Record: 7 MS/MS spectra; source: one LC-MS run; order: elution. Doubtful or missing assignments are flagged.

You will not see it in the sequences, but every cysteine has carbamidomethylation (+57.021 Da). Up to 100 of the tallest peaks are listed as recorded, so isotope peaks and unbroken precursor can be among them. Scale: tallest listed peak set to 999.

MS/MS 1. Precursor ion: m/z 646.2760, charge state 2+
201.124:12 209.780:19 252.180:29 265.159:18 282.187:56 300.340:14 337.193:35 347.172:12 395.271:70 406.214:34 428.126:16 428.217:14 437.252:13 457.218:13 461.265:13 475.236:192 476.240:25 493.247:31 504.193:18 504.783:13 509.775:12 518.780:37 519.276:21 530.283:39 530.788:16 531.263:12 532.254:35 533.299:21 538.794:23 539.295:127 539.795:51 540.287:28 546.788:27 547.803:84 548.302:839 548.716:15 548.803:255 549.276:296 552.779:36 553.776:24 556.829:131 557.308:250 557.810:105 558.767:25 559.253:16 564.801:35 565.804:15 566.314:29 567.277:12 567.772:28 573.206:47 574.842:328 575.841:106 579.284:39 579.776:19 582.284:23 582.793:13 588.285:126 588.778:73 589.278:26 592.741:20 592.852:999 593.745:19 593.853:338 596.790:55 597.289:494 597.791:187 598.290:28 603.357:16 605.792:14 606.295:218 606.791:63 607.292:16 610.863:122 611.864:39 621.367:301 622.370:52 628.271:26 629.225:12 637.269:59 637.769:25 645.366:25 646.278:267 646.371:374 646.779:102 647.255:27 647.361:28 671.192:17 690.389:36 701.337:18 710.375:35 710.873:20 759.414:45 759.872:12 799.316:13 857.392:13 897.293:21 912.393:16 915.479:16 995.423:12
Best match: SSR[Label:13C(6)]S[Phospho]S[Phospho]PELTR[Label:13C(6)] 0.98
Precursor error: -2.7 ppm
Assigned peaks:
265.16  y2-NH3+
282.19  y2+
337.19  b3+
395.27  y3+
406.21  b4-H3PO4+
504.19  b4+
553.78  y9-H3PO4++
559.25  y8++
573.21  b5-H3PO4+
597.29  parent-H3PO4++
597.79  parent-H3PO4++ isotope
598.29  parent-H3PO4++ 2nd isotope
603.36  y5-H2O+
621.37  y5+
622.37  y5+ isotope
637.27  parent-H2O++
637.77  parent-H2O++ isotope
646.28  parent++
646.78  parent++ isotope
671.19  b5+
690.39  y6-H3PO4+
799.32  b7-H3PO4+
857.39  y7-H3PO4+
897.29  b7+
912.39  b8-H3PO4+

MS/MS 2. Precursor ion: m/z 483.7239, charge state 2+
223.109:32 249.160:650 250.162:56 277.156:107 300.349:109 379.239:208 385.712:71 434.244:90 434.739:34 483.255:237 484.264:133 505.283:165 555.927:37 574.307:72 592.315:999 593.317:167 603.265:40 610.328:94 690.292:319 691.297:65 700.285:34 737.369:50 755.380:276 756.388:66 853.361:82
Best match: LYSGS[Phospho]PTR[Label:13C(6)] 0.98
Precursor error: +1.8 ppm
Assigned peaks:
249.16  a2+
250.16  a2+ isotope
277.16  b2+
379.24  y3+
434.74  parent-H3PO4++
505.28  y5-H3PO4+
592.32  y6-H3PO4+
593.32  y6-H3PO4+ isotope
603.27  y5+
690.29  y6+
691.30  y6+ isotope
755.38  y7-H3PO4+
756.39  y7-H3PO4+ isotope
853.36  y7+

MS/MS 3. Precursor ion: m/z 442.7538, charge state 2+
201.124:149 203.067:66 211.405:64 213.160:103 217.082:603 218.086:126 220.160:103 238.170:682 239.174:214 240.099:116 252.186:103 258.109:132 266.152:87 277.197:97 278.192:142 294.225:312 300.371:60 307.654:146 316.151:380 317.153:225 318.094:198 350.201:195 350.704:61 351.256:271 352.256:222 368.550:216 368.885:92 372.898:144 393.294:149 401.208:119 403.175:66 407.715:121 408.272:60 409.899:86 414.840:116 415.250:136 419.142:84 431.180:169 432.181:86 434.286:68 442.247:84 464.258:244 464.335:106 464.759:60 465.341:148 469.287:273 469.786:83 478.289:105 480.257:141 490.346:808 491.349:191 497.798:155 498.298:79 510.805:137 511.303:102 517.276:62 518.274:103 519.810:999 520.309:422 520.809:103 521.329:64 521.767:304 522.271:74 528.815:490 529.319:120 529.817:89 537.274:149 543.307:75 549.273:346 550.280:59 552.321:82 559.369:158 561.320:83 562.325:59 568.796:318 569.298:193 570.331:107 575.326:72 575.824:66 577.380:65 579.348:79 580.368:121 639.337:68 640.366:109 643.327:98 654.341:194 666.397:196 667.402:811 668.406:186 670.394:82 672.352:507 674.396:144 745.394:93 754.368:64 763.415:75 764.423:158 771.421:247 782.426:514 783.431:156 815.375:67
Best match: LVEQYTK[Label:2H(4)] 0.80
Assigned peaks:
213.16  b2+
252.19  y2+
415.25  y3+
543.31  y4+
654.34  y5-H2O+
672.35  y5+
771.42  y6+

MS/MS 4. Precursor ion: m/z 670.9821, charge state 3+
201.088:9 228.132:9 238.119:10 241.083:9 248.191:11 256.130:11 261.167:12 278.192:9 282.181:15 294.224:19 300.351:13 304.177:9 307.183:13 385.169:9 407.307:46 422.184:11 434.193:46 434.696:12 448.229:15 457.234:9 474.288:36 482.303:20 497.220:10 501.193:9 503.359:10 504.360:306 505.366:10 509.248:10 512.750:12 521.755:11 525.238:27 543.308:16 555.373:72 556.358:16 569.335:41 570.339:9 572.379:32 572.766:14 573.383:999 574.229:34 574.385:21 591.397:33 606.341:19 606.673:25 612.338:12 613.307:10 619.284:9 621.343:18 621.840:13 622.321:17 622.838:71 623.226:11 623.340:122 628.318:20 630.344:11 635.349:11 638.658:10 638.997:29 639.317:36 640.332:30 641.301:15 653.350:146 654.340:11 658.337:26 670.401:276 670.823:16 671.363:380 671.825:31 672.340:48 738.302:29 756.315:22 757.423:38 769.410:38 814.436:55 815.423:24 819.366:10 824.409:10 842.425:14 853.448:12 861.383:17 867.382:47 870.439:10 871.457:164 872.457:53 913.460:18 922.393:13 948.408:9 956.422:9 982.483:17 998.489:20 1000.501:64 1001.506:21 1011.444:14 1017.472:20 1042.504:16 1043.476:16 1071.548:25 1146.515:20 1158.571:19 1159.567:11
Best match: GNS[Phospho]R[Label:13C(6)]PGTPSAEGGSTSSTLR[Label:13C(6)] 0.60 or GNSR[Label:13C(6)]PGT[Phospho]PSAEGGSTSSTLR[Label:13C(6)] 0.40
Same sequence; the site is what is uncertain.
Assigned peaks, assuming the first:
238.12  PGT-H2O internal
256.13  PGT internal
294.22  y2+
457.23  b10-H3PO4++
482.30  y4+
497.22  b10-H2O++
501.19  b4+
521.76  b11-H3PO4++
569.34  y5+
570.34  y5+ isotope
628.32  y13++
653.35  y6-NH3+
658.34  b7-H3PO4+
738.30  b7-H2O+
756.32  b7+
757.42  y7+
814.44  y8+
842.43  b9-H3PO4+
853.45  y9-H2O+
871.46  y9+
872.46  y9+ isotope
913.46  b10-H3PO4+
922.39  b9-H2O+
982.48  y10-H2O+
1000.50  y10+
1001.51  y10+ isotope
1011.44  b10+
1042.50  b11-H3PO4+
1071.55  y11+
1158.57  y12+
1159.57  y12+ isotope

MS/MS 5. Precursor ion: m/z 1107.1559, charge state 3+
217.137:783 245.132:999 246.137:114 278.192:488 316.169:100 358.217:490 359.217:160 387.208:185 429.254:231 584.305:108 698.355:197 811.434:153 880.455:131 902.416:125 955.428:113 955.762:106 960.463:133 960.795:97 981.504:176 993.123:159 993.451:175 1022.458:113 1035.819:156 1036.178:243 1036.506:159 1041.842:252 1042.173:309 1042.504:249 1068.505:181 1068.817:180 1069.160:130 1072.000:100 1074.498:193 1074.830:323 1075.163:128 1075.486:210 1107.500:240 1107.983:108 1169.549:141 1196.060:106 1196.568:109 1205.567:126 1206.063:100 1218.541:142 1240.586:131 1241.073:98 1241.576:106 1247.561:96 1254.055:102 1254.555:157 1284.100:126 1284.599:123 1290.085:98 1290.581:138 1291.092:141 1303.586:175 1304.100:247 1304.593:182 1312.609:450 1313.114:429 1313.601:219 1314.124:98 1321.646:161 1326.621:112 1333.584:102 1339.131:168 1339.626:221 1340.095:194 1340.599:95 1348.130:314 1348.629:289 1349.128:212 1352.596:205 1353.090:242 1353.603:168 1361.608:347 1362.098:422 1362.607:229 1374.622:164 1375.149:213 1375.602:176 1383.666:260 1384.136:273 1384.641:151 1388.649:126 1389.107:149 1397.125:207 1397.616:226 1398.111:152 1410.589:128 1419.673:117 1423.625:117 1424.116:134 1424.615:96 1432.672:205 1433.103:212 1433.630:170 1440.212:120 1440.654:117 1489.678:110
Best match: MLLAAGSAASGNNHR[Label:13C(6)]DDDTAS[Phospho]VTS[Phospho]LNSSATGR[Label:13C(6)] 0.90
Precursor error: +2.5 ppm
Assigned peaks:
217.14  a2+
245.13  b2+
246.14  b2+ isotope
358.22  b3+
359.22  b3+ isotope
429.25  b4+
584.31  y6+
698.36  y7+
811.43  y8+
880.46  y9-H3PO4+
981.50  y10-H3PO4+
1072.00  b22-H3PO4++
1074.50  parent-H3PO4+++
1074.83  parent-H3PO4+++ isotope
1075.16  parent-H3PO4+++ 2nd isotope
1218.54  y23-H3PO4++
1254.06  y24-H3PO4++
1254.56  y24-H3PO4++ isotope
1361.61  y27-H3PO4++
1362.10  y27-H3PO4++ isotope
1362.61  y27-H3PO4++ 2nd isotope
1397.13  y28-H3PO4++
1397.62  y28-H3PO4++ isotope
1398.11  y28-H3PO4++ 2nd isotope
1410.59  y27++
1419.67  y14-H3PO4+

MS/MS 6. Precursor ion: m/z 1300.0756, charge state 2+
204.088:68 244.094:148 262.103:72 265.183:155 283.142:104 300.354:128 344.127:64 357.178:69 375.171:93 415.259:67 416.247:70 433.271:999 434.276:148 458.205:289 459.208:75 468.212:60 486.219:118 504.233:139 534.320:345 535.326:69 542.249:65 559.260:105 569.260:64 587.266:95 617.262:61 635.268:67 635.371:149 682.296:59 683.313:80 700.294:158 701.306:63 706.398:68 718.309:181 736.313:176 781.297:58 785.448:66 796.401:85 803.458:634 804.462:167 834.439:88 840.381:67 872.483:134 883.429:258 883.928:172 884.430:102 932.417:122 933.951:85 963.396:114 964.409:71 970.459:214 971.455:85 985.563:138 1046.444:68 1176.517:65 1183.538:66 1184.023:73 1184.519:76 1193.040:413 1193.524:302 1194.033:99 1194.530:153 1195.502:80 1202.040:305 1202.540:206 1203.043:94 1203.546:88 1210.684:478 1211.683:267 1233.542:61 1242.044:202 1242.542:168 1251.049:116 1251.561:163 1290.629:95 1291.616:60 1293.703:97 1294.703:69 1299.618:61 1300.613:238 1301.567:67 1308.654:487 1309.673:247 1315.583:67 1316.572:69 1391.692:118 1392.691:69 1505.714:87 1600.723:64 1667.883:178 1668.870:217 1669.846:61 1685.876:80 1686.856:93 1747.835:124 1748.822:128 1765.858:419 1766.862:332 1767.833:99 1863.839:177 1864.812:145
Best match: SSSLEMTPYNT[Phospho]PQLS[Phospho]PATTPANK[Label:2H(4)] 0.99
Precursor error: +4.0 ppm
Assigned peaks:
244.09  b3-H2O+
262.10  b3+
265.18  y2+
283.14  PAN internal
357.18  b4-H2O+
415.26  y4-H2O+
416.25  y4-NH3+
433.27  y4+
434.28  y4+ isotope
486.22  b5-H2O+
504.23  b5+
534.32  y5+
535.33  y5+ isotope
617.26  b6-H2O+
635.27  b6+
635.37  y6+
706.40  y7+
718.31  b7-H2O+
736.31  b7+
781.30  PYNT[Phospho]PQ internal
785.45  y8-H2O+
803.46  y8+
804.46  y8+ isotope
872.48  y9-H3PO4+
883.43  y16-H3PO4++
883.93  y16-H3PO4++ isotope
884.43  y16-H3PO4++ 2nd isotope
932.42  y16++
933.95  y17-H3PO4++
970.46  y9+
971.46  y9+ isotope
985.56  y10-H3PO4+
1193.52  b11-H3PO4+
1194.53  b11-H3PO4+ isotope
1210.68  y12-H3PO4+
1211.68  y12-H3PO4+ isotope
1290.63  y12-H2O+
1291.62  y12-NH3+
1308.65  y12+
1391.69  y13-H3PO4+
1392.69  y13-H3PO4+ isotope
1505.71  y14-H3PO4+
1765.86  y16-H3PO4+
1766.86  y16-H3PO4+ isotope
1863.84  y16+

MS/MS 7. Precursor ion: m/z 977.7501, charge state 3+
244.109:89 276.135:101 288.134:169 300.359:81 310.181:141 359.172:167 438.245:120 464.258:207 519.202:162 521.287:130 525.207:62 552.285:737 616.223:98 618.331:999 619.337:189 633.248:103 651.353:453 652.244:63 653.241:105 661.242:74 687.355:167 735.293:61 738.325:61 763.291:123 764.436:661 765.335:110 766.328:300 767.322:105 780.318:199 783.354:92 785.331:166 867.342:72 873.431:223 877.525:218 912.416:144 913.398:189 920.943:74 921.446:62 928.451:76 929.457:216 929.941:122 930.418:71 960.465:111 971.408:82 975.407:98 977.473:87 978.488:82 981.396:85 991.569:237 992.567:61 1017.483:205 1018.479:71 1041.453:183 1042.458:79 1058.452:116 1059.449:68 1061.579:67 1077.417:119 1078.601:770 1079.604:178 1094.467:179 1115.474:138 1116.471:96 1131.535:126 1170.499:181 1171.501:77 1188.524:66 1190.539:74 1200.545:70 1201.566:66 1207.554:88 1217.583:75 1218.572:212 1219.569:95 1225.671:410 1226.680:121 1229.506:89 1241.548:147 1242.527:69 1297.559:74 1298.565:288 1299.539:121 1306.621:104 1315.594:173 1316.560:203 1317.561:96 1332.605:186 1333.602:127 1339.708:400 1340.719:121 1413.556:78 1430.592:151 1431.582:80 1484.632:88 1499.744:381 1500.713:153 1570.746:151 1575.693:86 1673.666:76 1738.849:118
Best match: QR[Label:13C(6)]S[Phospho]PDIFQEAGWNSNGSWS[Phospho]PGPGER[Label:13C(6)] 0.99
Precursor error: +2.4 ppm
Assigned peaks:
244.11  GW internal
276.14  FQ internal
310.18  y2+
464.26  y4+
521.29  y5+
618.33  y6+
619.34  y6+ isotope
652.24  b5-H2O+
653.24  b5-NH3+
687.36  y7-H3PO4+
765.34  b6-H2O+
766.33  b6-NH3+
767.32  y7-H2O+
783.35  b6+
785.33  y7+
873.43  y8-H3PO4+
912.42  b7-H2O+
913.40  b7-NH3+
930.42  b7+
960.47  y9-H3PO4+
971.41  y8+
1017.48  y10-H3PO4+
1018.48  y10-H3PO4+ isotope
1041.45  b8-NH3+
1042.46  b8-NH3+ isotope
1058.45  y9+
1059.45  y9+ isotope
1115.47  y10+
1116.47  y10+ isotope
1131.54  y11-H3PO4+
1170.50  b9-NH3+
1171.50  b9-NH3+ isotope
1188.52  y22-H3PO4++
1217.58  b11-H3PO4+
1218.57  y12-H3PO4+
1219.57  y12-H3PO4+ isotope
1229.51  y11+
1241.55  b10-NH3+
1297.56  b11-H2O+
1298.57  b11-NH3+
1299.54  y12-NH3+
1315.59  b11+
1316.56  y12+
1317.56  y12+ isotope
1332.61  y13-H3PO4+
1333.60  y13-H3PO4+ isotope
1413.56  y13-NH3+
1430.59  y13+
1484.63  b12-NH3+
1575.69  y15-H3PO4+
1673.67  y15+

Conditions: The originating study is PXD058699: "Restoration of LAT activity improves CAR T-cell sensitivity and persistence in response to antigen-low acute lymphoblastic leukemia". Material from Homo sapiens was analysed. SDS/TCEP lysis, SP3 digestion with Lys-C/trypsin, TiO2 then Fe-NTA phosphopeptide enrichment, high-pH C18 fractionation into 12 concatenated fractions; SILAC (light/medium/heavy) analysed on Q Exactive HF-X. Enzyme: trypsin. Fragmentation was carried out by HCD, with Q Exactive HF-X as the instrument.